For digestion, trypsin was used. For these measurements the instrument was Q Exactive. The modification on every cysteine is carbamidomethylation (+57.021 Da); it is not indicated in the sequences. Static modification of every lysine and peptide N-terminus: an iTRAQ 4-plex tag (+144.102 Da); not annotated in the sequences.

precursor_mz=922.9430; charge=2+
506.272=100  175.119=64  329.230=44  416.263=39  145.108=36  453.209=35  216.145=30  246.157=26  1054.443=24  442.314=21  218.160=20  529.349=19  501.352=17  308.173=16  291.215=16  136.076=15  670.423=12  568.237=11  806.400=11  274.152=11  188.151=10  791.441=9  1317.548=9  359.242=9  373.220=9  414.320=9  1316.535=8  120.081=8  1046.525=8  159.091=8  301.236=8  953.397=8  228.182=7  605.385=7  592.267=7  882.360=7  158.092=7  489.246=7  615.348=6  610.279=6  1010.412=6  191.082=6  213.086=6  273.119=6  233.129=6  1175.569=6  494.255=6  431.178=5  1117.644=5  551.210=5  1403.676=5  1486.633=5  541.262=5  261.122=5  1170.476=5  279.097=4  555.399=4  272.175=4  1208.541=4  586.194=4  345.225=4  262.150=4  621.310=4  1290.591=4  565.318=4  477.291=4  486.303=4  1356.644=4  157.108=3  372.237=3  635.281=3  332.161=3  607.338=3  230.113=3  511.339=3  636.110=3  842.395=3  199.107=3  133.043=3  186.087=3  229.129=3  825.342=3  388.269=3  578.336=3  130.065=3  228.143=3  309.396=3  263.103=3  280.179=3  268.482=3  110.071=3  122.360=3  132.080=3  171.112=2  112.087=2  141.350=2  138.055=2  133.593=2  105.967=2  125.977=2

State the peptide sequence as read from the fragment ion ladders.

Precursor at m/z 922.9430 and 2+, hence neutral mass 1843.871 Da.

In the y series, reading runs from the C-terminus and begins at water plus a proton (19.018):
y1 175.119: +156.101 = R
y3 453.209: +278.090 = a mass that would fit D + Y, or F + M, or M + M(+15.99)
y4 568.237: +115.028 = D
y6 825.342: +257.105 = a mass that would fit A + W, or E + Q
y7 882.360: +57.018 = G
y8 953.397: +71.037 = A
y9 1054.443: +101.046 = T
y11 1316.535: +262.092 = a mass that would fit D + F, or M + M
y13 1486.633: +170.098 = a mass that would fit A + V, or G + L/I
Beyond the last y ion, up to the whole peptide (MH+): 358.25 = a mass that would fit L/I + T, after taking off the terminal +144.10

Beginning at a proton (1.007), read the b ions from the N-terminus:
b1 246.157: +245.150 = T with the terminal +144.10
b2 359.242: +113.085 = L/I
b3 416.263: +57.021 = G
b4 529.349: +113.086 = L/I
b6 791.441: +262.092 = a mass that would fit D + F, or M + M

The steps fix TLGL<gap 262.092>TAG<gap 257.105>D<gap 278.090>R, where a mass stands for residues that they leave open. Any L could be I.

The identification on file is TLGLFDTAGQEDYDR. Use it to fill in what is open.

The gap of 262.092 is FD, calculated 262.095.
The gap of 257.105 is QE, calculated 257.101.
The gap of 278.090 is YD, calculated 278.090.
The peptide's calculated mass is 1843.871 Da.

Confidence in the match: secure, 99%
Fragment annotation:
y1: 175.12
b3: 416.26
cleaved tag: 145.11
y3: 453.21
b1: 246.16
y9: 1054.44
a1: 218.16
b4: 529.35
a4: 501.35
immonium Y: 136.08
y4: 568.24
b6: 791.44
y11 M+1: 1317.55
b2: 359.24
y11: 1316.54
immonium F: 120.08
y8: 953.40
y7: 882.36
y1-17: 158.09
y2-17: 273.12
y4-17: 551.21
y13: 1486.63
y1-18: 157.11
TAG internal: 230.11
b4-18: 511.34
y6: 825.34
a3: 388.27
immonium R-17: 112.09